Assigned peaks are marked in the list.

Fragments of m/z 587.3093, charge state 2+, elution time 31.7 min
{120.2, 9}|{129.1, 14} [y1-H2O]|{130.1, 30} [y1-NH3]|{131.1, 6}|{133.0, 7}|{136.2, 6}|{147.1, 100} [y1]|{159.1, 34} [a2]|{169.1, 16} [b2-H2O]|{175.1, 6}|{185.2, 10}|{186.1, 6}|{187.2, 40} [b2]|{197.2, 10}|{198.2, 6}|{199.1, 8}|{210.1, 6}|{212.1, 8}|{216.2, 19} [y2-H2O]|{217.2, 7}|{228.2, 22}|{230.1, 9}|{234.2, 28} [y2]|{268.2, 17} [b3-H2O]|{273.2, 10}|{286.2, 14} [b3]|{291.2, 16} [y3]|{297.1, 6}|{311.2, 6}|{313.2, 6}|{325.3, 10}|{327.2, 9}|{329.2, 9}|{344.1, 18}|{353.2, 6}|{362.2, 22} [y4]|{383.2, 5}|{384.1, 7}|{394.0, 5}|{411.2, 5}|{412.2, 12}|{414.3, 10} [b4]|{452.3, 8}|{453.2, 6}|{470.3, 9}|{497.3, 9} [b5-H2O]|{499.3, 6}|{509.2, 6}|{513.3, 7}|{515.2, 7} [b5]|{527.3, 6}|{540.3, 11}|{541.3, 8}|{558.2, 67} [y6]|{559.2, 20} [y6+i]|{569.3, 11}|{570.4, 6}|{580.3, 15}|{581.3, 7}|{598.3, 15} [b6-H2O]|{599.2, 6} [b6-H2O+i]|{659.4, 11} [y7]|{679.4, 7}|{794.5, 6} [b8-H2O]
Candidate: SVVQTTPVAGSQ
Reliability: near certain, 99%
Next best: none close
Calculated monoisotopic mass: 1172.6037 Da; Error: +0.3 ppm; Matched intensity: 59%; Bond coverage: 9 of 11; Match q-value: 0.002; Protein match: Serine/arginine repetitive matrix protein 2 (Srrm2, Q8BTI8); Neutral mass: 1172.604 Da; Termini: one end was not made by the enzyme; Order not shown by the fragments: S1-V2, P7-V8

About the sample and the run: The sample is from Mus musculus. Recorded for this sample: strain: embryonic stem cells; material: nuclear extract; genotype: FLAG-BMAL1 expressing; treatment: anti-FLAG immunoprecipitation; extract: anti-FLAG pull-down, on-bead tryptic digest. Cleavage enzyme: trypsin. Fragmentation was carried out by HCD, with LTQ Orbitrap as the instrument. The fragment scans are low resolution (about ±0.5 m/z).